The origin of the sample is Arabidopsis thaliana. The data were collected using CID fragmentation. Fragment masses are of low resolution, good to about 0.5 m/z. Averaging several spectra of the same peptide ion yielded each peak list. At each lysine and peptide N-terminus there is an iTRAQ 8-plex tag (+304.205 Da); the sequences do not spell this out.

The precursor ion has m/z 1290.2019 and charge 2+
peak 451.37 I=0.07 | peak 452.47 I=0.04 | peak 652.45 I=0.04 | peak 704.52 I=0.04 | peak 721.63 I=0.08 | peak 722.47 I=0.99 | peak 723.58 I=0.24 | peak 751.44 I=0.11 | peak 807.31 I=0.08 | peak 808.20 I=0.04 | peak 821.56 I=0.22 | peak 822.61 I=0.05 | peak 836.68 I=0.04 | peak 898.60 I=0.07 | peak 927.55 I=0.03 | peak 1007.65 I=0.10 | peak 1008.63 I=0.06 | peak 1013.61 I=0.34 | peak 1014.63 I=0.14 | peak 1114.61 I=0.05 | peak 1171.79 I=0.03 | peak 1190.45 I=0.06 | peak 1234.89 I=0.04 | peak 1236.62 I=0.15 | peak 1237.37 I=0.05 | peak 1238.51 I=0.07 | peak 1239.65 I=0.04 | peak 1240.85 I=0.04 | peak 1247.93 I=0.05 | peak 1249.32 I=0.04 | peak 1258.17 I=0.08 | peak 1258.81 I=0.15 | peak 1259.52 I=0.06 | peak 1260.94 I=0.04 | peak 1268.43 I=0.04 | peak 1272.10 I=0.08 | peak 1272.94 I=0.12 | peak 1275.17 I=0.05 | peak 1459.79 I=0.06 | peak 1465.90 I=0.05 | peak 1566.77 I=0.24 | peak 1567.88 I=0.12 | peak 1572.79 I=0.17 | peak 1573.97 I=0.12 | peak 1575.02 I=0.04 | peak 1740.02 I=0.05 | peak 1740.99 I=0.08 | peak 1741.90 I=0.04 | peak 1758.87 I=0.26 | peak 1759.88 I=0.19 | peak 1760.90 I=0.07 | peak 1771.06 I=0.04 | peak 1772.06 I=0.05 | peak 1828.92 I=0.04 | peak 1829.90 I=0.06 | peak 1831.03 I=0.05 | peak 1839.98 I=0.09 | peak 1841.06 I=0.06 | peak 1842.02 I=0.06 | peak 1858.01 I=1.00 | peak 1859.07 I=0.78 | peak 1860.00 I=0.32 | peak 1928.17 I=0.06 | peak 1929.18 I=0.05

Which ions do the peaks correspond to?
| m/z | ion |
|---|---|
| 1858.01 | b14 |
| 722.47 | y4 |
| 1859.07 | b14 isotope |
| 1013.61 | b6 |
| 1758.87 | b13 |
| 1566.77 | y12 |
| 821.56 | y5 |
| 1759.88 | b13 isotope |
| 1572.79 | b12 |
| 1258.81 | b9 |
| 1014.63 | b6 isotope |
| 1573.97 | b12 isotope |
| 1567.88 | y12 isotope |
| 751.44 | b4 |
| 1007.65 | y6 |
| 1839.98 | b14-H2O |
| 1740.99 | b13-H2O |
| 451.37 | y1 |
| 898.60 | b5 |
| 1459.79 | b11 |
| 1928.17 | y15 |
| 1008.63 | y6 isotope |
| 1114.61 | b7 |
| 822.61 | y5 isotope |
| 1465.90 | y11 |
| 1929.18 | y15 isotope |
| 1234.89 | y8 |
| 1828.92 | y14 |
| 652.45 | b3 |
| 704.52 | y4-H2O |
| 1171.79 | b8 |

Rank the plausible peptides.
FTVVFDTGSSNLWVPSSK - very strong, 99%